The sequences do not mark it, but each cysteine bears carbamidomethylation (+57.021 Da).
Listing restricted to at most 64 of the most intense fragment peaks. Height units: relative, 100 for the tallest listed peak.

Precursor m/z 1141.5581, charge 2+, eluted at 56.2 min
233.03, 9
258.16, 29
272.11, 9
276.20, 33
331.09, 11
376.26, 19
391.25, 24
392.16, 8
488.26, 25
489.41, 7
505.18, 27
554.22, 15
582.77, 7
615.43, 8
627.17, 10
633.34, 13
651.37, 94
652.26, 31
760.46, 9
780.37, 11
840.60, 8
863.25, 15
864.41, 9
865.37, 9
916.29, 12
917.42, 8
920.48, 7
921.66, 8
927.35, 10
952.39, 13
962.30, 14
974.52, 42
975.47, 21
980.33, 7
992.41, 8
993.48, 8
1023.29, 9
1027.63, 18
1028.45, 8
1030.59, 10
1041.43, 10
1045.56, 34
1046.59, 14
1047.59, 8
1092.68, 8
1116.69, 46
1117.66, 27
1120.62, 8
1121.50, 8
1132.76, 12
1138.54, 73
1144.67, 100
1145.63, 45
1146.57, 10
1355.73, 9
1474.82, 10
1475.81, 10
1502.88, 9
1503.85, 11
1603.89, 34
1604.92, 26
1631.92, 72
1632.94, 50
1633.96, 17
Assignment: VELFDRVDAVPGGFEPYDEK
Confidence: almost certain, 98%
Other possibilities: none in contention
Modifications: none; Elemental formula: C104H152N24O34; Bonds covered: 11 of 19; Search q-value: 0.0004; From protein: Flagellar attachment zone protein 1 conserved domain-containing protein (Tb09.160.1160, Q38FS0); Location: 43-62; Stretches of unproven order: V1-R6, V7-D8, E19-K20
Fragment matches: y(2) at 276.20, y(3) at 391.25, y(4) at 554.22, y(5) at 651.37, y(6) at 780.37, y(7) at 927.35, y(9) at 1041.43, y(10) at 1138.54, b(6) at 760.46, b(8) at 974.52, b(9) at 1045.56, b(10) at 1144.67, b(13) at 1355.73, b(14) at 1502.88, b(15) at 1631.92, y(2)-H2O at 258.16, y(5)-H2O at 633.34, y(10)-H2O at 1120.62, a(10) at 1116.69, a(14) at 1474.82, a(15) at 1603.89, b(9)-H2O or y(18)++ at 1027.63, precursor-H2O++ at 1132.76, y(3) 13C at 392.16, y(5) 13C at 652.26, b(8) 13C at 975.47, b(9) 13C at 1046.59, b(10) 13C at 1145.63, b(15) 13C at 1632.94

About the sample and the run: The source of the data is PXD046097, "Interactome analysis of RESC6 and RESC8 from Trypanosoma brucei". Sample: Trypanosoma brucei. Recorded for this sample: strain: procyclic form 29-13; material: mitochondrial extract; extract: streptavidin pulldown of biotinylated proteins; genotype: parental (no TurboID). Protein cleavage by trypsin. Tandem mass spectra were obtained on Orbitrap Fusion Lumos by means of HCD fragmentation. MS2 resolution: low (0.5 m/z tolerance).